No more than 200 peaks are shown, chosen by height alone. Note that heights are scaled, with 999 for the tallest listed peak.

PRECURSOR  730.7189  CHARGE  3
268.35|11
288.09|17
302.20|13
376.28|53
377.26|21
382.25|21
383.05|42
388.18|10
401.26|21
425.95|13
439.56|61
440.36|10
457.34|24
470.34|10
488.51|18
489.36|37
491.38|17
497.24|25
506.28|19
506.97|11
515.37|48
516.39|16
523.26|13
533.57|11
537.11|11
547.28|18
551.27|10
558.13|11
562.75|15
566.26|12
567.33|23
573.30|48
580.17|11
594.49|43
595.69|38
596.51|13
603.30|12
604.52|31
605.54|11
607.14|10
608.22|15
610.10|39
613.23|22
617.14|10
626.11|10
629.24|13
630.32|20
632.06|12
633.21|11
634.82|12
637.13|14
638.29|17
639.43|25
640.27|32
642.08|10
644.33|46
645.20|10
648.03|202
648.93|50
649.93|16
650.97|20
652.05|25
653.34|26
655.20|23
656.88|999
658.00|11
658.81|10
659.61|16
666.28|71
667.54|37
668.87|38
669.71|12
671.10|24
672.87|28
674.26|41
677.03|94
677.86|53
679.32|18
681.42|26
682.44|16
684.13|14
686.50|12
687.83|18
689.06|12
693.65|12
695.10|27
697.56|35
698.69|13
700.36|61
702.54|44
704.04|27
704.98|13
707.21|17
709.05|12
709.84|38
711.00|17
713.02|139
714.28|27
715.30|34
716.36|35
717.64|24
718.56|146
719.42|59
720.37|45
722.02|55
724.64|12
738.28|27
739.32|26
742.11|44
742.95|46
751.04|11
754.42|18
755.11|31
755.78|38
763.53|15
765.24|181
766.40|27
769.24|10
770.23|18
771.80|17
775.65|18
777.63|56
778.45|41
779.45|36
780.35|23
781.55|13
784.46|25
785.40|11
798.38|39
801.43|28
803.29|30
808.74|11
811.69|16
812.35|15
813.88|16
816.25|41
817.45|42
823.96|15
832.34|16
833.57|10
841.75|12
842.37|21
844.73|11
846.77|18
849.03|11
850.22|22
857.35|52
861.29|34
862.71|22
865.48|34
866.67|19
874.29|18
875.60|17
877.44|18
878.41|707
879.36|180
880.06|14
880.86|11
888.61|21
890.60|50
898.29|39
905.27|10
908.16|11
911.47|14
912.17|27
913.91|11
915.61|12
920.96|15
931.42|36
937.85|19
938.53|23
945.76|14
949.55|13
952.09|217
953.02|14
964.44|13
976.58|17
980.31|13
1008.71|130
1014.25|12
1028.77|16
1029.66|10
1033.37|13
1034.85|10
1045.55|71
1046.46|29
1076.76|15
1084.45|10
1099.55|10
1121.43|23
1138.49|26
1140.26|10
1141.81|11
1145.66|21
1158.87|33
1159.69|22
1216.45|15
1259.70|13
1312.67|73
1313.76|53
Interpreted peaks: y3 +LLR = 401.26 | y4 +N = 515.37 | y5 +E = 644.33 | y6 +A = 715.30 | y8 +DT = 931.42 | y9 +N = 1045.55 | y12 +PGL = 1312.67 | y12++ = 656.88 | y13++ +I = 713.02 | b3 +[TMT6plex]-FC[Carbamidomethyl]E = 666.28 | b5 +VI = 878.41 | b8 +PGL = 1145.66 | b15++ = 952.09 | b16++ +L = 1008.71 | y12-H2O++ = 648.03 | b4 or b12-H2O++ = 765.24 | y4 isotope = 516.39 | y5 isotope = 645.20 | b5 isotope = 879.36 | y9 isotope = 1046.46 | y12 isotope = 1313.76
Suggested sequence: [TMT6plex]-FC[Carbamidomethyl]EVIPGLNDTAENLLR [secure, 99%]
Elemental formula: C93[13C]4H157N24[15N]O30S
Mass error: -0.2 ppm
Measured neutral mass: 2189.135 Da
Order not shown by the fragments: F1-E3, P6-L8, D10-T11

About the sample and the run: Derived from Homo sapiens. Sample conditions: strain: SH-SY5Y; material: cell lysate; extract: streptavidin enrichment of probe-labelled proteins. Peptides were produced with trypsin as the protease. Fragmentation by CID; spectra measured on Orbitrap Fusion Lumos. Low-resolution MS/MS; allow 0.5 m/z on fragment masses.